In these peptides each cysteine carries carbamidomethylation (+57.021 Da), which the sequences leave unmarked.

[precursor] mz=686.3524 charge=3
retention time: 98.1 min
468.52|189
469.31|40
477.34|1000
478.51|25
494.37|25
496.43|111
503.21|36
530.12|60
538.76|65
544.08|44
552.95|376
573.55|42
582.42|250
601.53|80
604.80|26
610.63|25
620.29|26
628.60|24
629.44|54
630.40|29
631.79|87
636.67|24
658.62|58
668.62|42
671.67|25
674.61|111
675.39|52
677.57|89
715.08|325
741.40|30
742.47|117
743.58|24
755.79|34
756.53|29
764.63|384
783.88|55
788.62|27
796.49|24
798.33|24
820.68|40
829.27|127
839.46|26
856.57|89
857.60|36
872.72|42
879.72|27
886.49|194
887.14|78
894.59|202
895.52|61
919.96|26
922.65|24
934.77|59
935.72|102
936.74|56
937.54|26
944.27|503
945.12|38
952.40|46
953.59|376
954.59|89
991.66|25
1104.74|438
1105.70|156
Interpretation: GLDDEVR[Label:13C(6)15N(4)]VPLPNGGEMNVK[Label:13C(6)15N(2)]
Probability: 99%
Molecular formula: C74[13C]12H143N19[15N]6O30S | Calculated monoisotopic mass: 2056.0378 Da | Share of listed intensity explained: 77% | Cleavages seen: 11 of 18 | Protein: Transcription elongation factor GreA (greA, A6QHF1) | Position in protein: 135-153 | Species: Staphylococcus aureus | Observed mass: 2056.035 Da
Interpreted peaks: 477.34 y9++, 944.27 y17++, 1104.74 b10, 764.63 y14++, 552.95 b10++, 953.59 y9, 715.08 y13++, 582.42 y11++, 894.59 b8, 886.49 y16++, 468.52 y9-H2O++, 1105.70 b10 13C, 829.27 y15++, 742.47 y7, 496.43 b9++, 856.57 y8, 954.59 y9 13C, 631.79 y12++, 601.53 b11++, 895.52 b8 13C, 629.44 b6, 857.60 y8 13C, 630.40 b6 13C, 839.46 y8-NH3, 991.66 b9, 743.58 y7 13C

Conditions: Material from Staphylococcus aureus subsp. aureus str. Newman was analysed. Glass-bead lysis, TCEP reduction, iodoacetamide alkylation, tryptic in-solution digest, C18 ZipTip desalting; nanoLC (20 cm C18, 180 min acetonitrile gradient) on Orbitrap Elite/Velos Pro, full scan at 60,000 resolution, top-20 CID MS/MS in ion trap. The proteins were cleaved with trypsin. Precursor fragmentation: CID. Fragment tolerance: 0.5 m/z.